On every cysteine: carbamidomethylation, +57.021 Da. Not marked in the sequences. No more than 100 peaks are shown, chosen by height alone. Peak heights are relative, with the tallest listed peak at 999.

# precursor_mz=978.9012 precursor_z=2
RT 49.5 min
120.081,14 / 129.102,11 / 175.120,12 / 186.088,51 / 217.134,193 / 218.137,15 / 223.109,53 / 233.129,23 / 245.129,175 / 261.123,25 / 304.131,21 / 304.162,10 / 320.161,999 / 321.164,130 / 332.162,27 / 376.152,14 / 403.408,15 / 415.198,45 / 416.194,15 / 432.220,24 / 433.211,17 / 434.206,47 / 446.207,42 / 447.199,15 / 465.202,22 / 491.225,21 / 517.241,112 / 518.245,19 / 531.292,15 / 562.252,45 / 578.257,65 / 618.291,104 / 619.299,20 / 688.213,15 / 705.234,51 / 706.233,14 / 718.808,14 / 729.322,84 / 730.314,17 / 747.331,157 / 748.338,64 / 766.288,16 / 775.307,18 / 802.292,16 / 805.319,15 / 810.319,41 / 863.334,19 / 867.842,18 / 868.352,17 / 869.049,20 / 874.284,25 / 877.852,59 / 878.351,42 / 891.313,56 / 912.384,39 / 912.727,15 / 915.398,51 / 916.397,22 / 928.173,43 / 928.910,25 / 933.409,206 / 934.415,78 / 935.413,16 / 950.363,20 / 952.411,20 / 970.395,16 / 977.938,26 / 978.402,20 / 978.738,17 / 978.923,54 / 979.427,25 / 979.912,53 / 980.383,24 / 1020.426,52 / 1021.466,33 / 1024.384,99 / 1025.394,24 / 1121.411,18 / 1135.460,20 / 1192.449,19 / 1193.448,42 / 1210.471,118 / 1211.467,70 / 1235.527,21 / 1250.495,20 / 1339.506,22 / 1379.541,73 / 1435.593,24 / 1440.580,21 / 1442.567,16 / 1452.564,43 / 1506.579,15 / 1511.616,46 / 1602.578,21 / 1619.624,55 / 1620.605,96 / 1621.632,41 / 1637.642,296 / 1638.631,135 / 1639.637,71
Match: GQPYATEWSDDESGNPFG
P(correct): 99%
Molecular formula: C85H113N21O33
Monoisotopic mass: 1955.7810 Da
Mass error: +3.5 ppm
From protein: Protein kinase C and casein kinase substrate in neurons protein 1 (PACSIN1, Q9BY11)
Taxon: Homo sapiens
Measured neutral mass: 1955.788 Da
Residues the ladder does not order: G1-Q2, P3-Y4, S9-D10, F17-G18
Annotated peaks:
  120.081 immonium F
  186.088 b2
  217.134 internal PF-CO
  218.137 internal PF-CO isotope
  223.109 y2
  233.129 internal PY-CO
  245.129 internal PF
  261.123 internal PY
  320.161 y3
  321.164 y3 isotope
  332.162 internal PYA
  416.194 y4-H2O
  433.211 internal PYAT
  434.206 y4
  446.207 b4
  465.202 internal YATE
  491.225 y5
  517.241 b5
  518.245 b5 isotope
  562.252 internal PYATE
  578.257 y6
  618.291 b6
  619.299 b6 isotope
  729.322 b7-H2O
  730.314 b7-NH3
  747.331 b7
  748.338 b7 isotope
  915.398 b8-H2O
  916.397 b8-H2O isotope
  933.409 b8
  934.415 b8 isotope
  935.413 b8 2nd isotope
  970.395 p-NH3++
  1024.384 y10
  1025.394 y10 isotope
  1135.460 b10
  1192.449 y11-H2O
  1193.448 y11-NH3
  1210.471 y11
  1211.467 y11 isotope
  1250.495 b11
  1339.506 y12
  1379.541 b12
  1440.580 y13
  1506.579 b14-NH3
  1511.616 y14
  1619.624 b15-H2O
  1620.605 b15-NH3
  1637.642 b15

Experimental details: This one is from Homo sapiens. Fragmentation was carried out by HCD.